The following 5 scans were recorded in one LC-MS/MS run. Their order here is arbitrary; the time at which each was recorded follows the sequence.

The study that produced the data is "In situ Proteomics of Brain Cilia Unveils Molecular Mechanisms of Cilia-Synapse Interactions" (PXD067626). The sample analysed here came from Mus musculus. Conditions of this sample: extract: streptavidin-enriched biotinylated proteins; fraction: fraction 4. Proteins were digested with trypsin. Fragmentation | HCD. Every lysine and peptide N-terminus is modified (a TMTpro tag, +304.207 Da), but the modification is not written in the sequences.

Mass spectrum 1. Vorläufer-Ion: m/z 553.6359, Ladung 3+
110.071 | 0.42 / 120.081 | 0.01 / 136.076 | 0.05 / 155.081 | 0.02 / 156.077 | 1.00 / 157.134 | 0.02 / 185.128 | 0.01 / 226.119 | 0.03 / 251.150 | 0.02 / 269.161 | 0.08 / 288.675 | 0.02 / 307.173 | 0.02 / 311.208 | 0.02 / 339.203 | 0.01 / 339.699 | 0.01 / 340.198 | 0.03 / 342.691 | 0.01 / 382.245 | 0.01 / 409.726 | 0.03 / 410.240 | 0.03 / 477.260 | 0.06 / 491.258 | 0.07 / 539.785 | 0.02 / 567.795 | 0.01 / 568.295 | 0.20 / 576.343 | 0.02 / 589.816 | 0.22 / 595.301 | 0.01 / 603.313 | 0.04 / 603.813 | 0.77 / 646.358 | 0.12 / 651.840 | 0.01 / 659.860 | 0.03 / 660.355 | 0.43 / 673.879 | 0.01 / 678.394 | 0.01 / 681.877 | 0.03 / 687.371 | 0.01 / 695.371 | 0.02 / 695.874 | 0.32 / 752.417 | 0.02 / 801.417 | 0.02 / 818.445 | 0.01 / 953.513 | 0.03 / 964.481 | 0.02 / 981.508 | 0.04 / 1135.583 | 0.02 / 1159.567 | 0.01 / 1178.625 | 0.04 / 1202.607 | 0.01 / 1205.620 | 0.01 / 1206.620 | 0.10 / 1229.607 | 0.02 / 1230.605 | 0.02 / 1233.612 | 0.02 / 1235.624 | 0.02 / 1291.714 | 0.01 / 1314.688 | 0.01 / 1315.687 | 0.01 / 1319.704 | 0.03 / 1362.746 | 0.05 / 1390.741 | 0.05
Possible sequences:
1) RDQNYPGAIAIH [0.99]
Peak labels:
| m/z | ion |
|---|---|
| 156.077 | y1 |
| 603.813 | b8²⁺ |
| 660.355 | b9²⁺ |
| 110.071 | Imm-H |
| 695.874 | b10²⁺ |
| 568.295 | b7²⁺ |
| 1206.620 | b8 |
| 269.161 | y2 |
| 491.258 | b5²⁺ |
| 136.076 | Imm-Y |
| 1390.741 | b10 |
| 1362.746 | a10 |
| 1178.625 | a8 |
| 981.508 | b5 |
| 409.726 | b4²⁺ |
| 226.119 | int(PGA) |
| 410.240 | int(PGAIA) |
| 953.513 | a5 |
| 340.198 | y3 |
| 1319.704 | b9 |
| 801.417 | b4-NH3 |
| 251.150 | y2-H2O |
| 752.417 | b11²⁺ |
| 576.343 | b2 |
| 964.481 | b5-NH3 |
| 1135.583 | b7 |
| 157.134 | int(AI-CO) |
| 288.675 | b2²⁺ |
| 539.785 | b6²⁺ |
| 155.081 | int(PG) |
| 595.301 | b8-NH3²⁺ |
| 678.394 | y7 |
| 818.445 | b4 |
| 339.203 | int(PGAI) |
| 687.371 | b3-NH3 |
| 1291.714 | a9 |
| 651.840 | b9-NH3²⁺ |
| 339.699 | y7²⁺ |
| 185.128 | int(AI) |
Eluted at 19.4 min

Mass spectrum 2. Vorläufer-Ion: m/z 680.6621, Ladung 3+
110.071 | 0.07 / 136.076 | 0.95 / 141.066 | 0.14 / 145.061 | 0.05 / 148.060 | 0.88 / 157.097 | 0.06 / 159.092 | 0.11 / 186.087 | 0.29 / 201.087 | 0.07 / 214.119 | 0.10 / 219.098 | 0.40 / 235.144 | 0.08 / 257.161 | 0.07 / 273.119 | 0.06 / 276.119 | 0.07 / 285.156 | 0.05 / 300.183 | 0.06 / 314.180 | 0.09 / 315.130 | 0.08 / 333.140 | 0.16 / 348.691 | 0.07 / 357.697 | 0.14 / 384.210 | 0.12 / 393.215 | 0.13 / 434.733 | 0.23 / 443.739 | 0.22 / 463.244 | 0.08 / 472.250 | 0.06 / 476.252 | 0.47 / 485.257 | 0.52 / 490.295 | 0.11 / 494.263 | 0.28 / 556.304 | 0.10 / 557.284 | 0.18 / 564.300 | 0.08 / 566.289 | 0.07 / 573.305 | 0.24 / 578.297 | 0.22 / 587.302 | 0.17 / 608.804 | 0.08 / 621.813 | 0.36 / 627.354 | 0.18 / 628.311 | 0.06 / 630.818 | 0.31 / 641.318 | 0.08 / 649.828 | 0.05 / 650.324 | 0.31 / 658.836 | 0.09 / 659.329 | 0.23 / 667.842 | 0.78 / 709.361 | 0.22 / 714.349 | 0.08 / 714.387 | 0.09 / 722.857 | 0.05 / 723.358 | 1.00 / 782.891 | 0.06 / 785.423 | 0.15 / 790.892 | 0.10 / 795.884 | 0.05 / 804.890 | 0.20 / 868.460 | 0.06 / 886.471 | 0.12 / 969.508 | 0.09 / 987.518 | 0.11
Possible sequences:
1) NAHSATTWSGQYVGGAE [0.99]
Peak labels:
| m/z | ion |
|---|---|
| 723.358 | b11²⁺ |
| 136.076 | Imm-Y |
| 148.060 | y1 |
| 485.257 | b7-H2O²⁺ |
| 219.098 | y2 |
| 621.813 | b9-H2O²⁺ |
| 630.818 | b9²⁺ |
| 650.324 | b10-H2O²⁺ |
| 186.087 | int(GQ) |
| 494.263 | b7²⁺ |
| 659.329 | b10²⁺ |
| 434.733 | b6-H2O²⁺ |
| 578.297 | b8-H2O²⁺ |
| 443.739 | b6²⁺ |
| 804.890 | b12²⁺ |
| 627.354 | b3 |
| 587.302 | b8²⁺ |
| 333.140 | y4 |
| 785.423 | b5 |
| 357.697 | b4²⁺ |
| 393.215 | b5²⁺ |
| 886.471 | b6 |
| 384.210 | b5-H2O²⁺ |
| 159.092 | Imm-W |
| 490.295 | b2 |
| 987.518 | b7 |
| 214.119 | int(VGG) |
| 714.387 | b4 |
| 314.180 | b3²⁺ |
| 969.508 | b7-H2O |
| 315.130 | y4-H2O |
| 714.349 | b11-H2O²⁺ |
| 110.071 | Imm-H |
| 348.691 | b4-H2O²⁺ |
| 201.087 | y2-H2O |
| 276.119 | y3 |
| 273.119 | int(SGQ) |
| 157.097 | int(VG) |
| 868.460 | b6-H2O |
| 285.156 | int(VGGA) |
| 145.061 | int(SG) |
| 795.884 | b12-H2O²⁺ |
Eluted at 23.9 min

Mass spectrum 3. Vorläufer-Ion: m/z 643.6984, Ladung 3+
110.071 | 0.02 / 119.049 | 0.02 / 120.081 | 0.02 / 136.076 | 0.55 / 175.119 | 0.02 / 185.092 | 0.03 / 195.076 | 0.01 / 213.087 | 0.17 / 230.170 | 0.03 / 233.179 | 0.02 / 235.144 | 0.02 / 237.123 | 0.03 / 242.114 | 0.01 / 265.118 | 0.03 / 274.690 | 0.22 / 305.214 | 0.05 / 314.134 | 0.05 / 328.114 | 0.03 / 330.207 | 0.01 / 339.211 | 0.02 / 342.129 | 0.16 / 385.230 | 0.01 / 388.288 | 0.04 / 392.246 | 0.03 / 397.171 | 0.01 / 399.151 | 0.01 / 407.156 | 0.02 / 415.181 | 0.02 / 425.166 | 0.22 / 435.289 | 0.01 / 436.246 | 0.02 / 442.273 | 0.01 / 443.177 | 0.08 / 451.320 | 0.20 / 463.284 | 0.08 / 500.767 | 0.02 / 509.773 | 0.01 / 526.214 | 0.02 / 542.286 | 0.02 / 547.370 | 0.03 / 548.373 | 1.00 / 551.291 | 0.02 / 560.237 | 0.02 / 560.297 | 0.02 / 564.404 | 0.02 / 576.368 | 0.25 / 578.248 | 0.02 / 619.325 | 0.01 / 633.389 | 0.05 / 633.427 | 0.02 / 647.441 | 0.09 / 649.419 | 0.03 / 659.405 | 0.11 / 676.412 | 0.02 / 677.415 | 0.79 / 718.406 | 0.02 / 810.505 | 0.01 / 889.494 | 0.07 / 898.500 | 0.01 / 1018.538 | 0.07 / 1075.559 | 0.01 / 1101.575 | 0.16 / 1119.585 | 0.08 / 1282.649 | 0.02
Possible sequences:
1) SALTPDETYVPK [0.99]
Peak labels:
| m/z | ion |
|---|---|
| 548.373 | y2 |
| 677.415 | b4 |
| 136.076 | Imm-Y |
| 576.368 | b3 |
| 274.690 | y2²⁺ |
| 451.320 | y1 |
| 213.087 | int(PD) |
| 1101.575 | b8-H2O |
| 342.129 | int(PDE) |
| 659.405 | b4-H2O |
| 647.441 | y3 |
| 1119.585 | b8 |
| 443.177 | int(TPDE) |
| 463.284 | b2 |
| 889.494 | b6 |
| 1018.538 | b7 |
| 305.214 | tag ion |
| 314.134 | int(TPD) |
| 392.246 | b1 |
| 237.123 | int(TY-CO) |
| 649.419 | a4 |
| 185.092 | int(PD-CO) |
| 265.118 | int(TY) |
| 1282.649 | b9 |
| 435.289 | a2 |
| 810.505 | y4 |
Eluted at 36.6 min

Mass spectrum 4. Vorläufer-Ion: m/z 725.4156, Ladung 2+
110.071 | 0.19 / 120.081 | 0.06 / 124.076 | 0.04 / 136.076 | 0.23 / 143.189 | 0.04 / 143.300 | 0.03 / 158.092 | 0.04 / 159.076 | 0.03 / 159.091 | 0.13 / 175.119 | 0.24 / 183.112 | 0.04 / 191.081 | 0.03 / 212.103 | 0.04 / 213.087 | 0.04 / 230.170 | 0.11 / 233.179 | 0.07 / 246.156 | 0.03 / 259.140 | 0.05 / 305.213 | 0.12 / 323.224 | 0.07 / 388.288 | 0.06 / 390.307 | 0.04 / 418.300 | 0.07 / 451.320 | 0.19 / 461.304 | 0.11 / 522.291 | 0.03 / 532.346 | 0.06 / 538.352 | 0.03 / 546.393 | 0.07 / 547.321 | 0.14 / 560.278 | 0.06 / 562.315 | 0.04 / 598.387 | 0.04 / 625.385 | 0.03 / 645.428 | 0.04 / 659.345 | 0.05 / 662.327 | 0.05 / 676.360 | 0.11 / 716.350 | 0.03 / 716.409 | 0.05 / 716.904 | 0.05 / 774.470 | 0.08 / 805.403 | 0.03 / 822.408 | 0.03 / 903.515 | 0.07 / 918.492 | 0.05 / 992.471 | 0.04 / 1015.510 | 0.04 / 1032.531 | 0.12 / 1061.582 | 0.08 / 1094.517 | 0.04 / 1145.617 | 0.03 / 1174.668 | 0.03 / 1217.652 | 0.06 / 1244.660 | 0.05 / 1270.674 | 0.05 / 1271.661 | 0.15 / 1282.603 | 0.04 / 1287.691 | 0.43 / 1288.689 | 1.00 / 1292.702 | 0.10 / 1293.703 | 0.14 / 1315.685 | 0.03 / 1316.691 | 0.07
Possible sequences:
1) LNLEETGLTR [0.99]
Peak labels:
| m/z | ion |
|---|---|
| 175.119 | y1 |
| 547.321 | y5 |
| 305.213 | tag ion |
| 1032.531 | y9 |
| 676.360 | y6 |
| 774.470 | b4 |
| 1061.582 | b7 |
| 418.300 | b1 |
| 903.515 | b5 |
| 532.346 | b2 |
| 716.904 | precursor-NH3²⁺ |
| 716.409 | precursor-H2O²⁺ |
| 918.492 | y8 |
| 259.140 | y2-NH3 |
| 659.345 | y6-NH3 |
| 158.092 | y1-NH3 |
| 390.307 | a1 |
| 1015.510 | y9-NH3 |
| 645.428 | b3 |
| 1174.668 | b8 |
| 805.403 | y7 |
Eluted at 37.9 min

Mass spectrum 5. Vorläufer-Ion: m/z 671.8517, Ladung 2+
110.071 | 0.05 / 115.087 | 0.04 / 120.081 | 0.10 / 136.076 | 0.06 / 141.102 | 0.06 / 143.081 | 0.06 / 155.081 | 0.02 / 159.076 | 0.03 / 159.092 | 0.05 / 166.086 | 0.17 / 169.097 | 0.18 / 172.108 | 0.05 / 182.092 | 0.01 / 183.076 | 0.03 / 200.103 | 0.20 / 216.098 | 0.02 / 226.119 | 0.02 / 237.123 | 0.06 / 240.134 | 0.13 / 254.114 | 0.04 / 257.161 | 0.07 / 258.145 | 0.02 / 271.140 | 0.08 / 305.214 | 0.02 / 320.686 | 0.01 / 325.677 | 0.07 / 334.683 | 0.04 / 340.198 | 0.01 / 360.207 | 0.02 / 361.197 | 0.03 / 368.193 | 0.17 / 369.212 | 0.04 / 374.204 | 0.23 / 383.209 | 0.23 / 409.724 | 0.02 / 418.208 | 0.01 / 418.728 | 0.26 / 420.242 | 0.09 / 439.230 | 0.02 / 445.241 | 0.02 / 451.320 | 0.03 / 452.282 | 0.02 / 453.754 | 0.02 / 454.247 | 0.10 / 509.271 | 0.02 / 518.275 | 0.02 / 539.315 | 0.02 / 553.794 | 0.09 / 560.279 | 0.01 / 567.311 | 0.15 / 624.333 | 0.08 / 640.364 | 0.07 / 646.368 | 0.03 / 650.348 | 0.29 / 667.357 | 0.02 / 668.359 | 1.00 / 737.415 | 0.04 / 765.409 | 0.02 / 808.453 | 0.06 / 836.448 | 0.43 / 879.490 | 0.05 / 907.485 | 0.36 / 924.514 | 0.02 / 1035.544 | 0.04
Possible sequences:
1) DFTPAAQAAF [0.99]
Peak labels:
| m/z | ion |
|---|---|
| 668.359 | b3 |
| 836.448 | b5 |
| 907.485 | b6 |
| 650.348 | b3-H2O |
| 200.103 | int(AQ) |
| 169.097 | int(PA) |
| 166.086 | y1 |
| 368.193 | int(PAAQ) |
| 567.311 | b2 |
| 240.134 | int(PAA) |
| 120.081 | Imm-F |
| 420.242 | b1 |
| 271.140 | int(AAQ) |
| 640.364 | a3 |
| 237.123 | y2 |
| 141.102 | int(PA-CO) |
| 808.453 | a5 |
| 143.081 | int(AA) |
| 879.490 | a6 |
| 172.108 | int(AQ-CO) |
| 115.087 | int(AA-CO) |
| 1035.544 | b7 |
| 737.415 | a4 |
| 439.230 | int(PAAQA) |
| 305.214 | tag ion |
| 539.315 | a2 |
| 765.409 | b4 |
| 418.208 | y4-H2O |
Eluted at 43.6 min